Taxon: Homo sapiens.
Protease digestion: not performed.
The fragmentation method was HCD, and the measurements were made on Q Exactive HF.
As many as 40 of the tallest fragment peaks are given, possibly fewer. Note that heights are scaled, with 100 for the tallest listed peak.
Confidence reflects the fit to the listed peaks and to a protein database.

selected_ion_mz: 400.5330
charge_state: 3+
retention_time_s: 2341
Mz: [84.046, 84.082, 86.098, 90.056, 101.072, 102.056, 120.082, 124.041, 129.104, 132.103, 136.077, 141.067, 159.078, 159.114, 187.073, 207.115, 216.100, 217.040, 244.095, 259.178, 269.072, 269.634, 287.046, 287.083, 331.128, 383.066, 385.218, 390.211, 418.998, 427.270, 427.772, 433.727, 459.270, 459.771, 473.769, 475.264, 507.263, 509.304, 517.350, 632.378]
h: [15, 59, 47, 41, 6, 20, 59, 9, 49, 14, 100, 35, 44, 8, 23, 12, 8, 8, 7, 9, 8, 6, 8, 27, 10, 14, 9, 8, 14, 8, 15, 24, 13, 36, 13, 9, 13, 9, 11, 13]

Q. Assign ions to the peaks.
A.
ion	m/z
imm. E-H2O	84.046
imm. K-NH3	84.082
imm. L/I	86.098
imm. E	102.056
imm. F	120.082
y1-H2O	129.104
a2	159.078
b2	187.073
y4++	259.178
int DLR	385.218
y6++	390.211
y7++	433.727
y8-CH4SO++	475.264
y8++	507.263
y4	517.350
y5	632.378

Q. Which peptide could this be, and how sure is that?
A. {"GEFSM[+15.9949]DLRTK": 0.99}